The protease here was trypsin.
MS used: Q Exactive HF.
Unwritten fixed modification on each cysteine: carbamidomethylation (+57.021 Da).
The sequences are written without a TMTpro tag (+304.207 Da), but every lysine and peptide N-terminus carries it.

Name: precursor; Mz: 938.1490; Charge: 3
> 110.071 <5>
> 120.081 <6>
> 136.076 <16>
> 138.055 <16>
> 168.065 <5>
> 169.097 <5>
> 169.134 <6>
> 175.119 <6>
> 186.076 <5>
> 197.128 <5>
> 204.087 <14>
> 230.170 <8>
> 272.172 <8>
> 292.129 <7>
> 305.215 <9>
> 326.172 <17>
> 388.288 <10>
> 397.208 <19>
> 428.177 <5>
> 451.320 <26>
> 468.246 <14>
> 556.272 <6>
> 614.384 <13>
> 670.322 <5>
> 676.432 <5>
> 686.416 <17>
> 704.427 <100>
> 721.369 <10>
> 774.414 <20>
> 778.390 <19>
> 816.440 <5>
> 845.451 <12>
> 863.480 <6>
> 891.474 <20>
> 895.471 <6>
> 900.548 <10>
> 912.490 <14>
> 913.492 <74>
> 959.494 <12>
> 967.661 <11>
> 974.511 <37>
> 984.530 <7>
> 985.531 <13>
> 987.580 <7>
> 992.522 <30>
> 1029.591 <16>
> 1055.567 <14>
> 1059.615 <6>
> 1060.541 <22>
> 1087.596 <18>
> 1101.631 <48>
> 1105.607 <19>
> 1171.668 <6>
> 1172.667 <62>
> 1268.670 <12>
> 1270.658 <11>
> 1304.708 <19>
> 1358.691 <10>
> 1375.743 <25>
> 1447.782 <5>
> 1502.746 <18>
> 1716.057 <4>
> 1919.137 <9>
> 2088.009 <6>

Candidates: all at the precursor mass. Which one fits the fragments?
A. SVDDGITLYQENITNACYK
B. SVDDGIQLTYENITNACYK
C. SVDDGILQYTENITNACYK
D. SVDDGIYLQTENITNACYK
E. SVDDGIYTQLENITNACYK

Option A.

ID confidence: firm
What each peak is: b7-H2O 974.511; b7 992.522; y1 451.320; y6 1060.541; b6 891.474; y3 774.414; b8 1105.607; b5 778.390; b8-H2O 1087.596; immonium Y 136.076; y2 614.384; b9 1268.670; y4 845.451; y5 959.494; b4 721.369; intact tag 305.215; a6 863.480